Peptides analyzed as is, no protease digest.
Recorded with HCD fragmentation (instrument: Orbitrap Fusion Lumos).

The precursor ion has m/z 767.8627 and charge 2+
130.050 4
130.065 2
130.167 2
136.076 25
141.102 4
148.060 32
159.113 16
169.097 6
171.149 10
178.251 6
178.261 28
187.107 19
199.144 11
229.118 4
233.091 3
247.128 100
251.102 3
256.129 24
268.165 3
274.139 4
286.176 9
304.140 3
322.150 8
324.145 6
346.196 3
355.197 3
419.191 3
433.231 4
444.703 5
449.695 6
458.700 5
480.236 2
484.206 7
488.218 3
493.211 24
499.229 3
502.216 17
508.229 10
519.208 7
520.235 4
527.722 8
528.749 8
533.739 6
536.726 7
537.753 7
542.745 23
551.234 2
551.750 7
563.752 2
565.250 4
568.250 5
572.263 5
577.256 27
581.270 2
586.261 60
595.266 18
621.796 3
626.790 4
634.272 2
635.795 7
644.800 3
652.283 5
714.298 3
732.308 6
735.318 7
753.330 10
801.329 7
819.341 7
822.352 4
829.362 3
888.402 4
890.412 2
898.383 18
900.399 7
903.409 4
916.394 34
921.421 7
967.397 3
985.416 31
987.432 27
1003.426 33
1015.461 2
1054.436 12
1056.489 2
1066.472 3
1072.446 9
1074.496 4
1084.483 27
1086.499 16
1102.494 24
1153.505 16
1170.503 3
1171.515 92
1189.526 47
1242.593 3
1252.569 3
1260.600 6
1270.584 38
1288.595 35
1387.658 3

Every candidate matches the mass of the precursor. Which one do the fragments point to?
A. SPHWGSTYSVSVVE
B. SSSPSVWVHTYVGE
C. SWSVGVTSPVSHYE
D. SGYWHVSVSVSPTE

Answer A: SPHWGSTYSVSVVE. Compare the matched b and y ions: 20 for A, 3 for B, 3 for C and 2 for D.

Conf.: firm
Interpreted peaks: 130.05 -> y1-H2O, 136.08 -> Imm-Y, 148.06 -> y1, 159.11 -> SV-CO internal, 169.10 -> SV-H2O internal, 171.15 -> VV-CO internal, 187.11 -> SV internal, 199.14 -> VV internal, 229.12 -> y2-H2O, 233.09 -> YS-H2O internal, 247.13 -> y2, 251.10 -> YS internal, 256.13 -> SVS-H2O internal, 268.17 -> VSV-H2O internal, 274.14 -> SVS internal, 286.18 -> VSV internal, 304.14 -> b3-H2O, 322.15 -> b3, 324.15 -> HW internal, 346.20 -> y3, 433.23 -> y4, 449.70 -> b8-H2O^2, 458.70 -> b8^2, 480.24 -> a4, 493.21 -> b9-H2O^2, 502.22 -> b9^2, 508.23 -> b4, 542.75 -> b10-H2O^2, 551.75 -> b10^2, 565.25 -> b5, 586.26 -> b11-H2O^2, 595.27 -> b11^2, 634.27 -> b6-H2O, 635.80 -> b12-H2O^2, 644.80 -> b12^2, 652.28 -> b6, 735.32 -> b7-H2O, 753.33 -> b7, 888.40 -> a8, 898.38 -> b8-H2O, 916.39 -> b8, 985.42 -> b9-H2O, 1003.43 -> b9, 1074.50 -> a10, 1084.48 -> b10-H2O, 1102.49 -> b10, 1171.52 -> b11-H2O, 1189.53 -> b11, 1260.60 -> a12, 1270.58 -> b12-H2O, 1288.60 -> b12, 1387.66 -> b13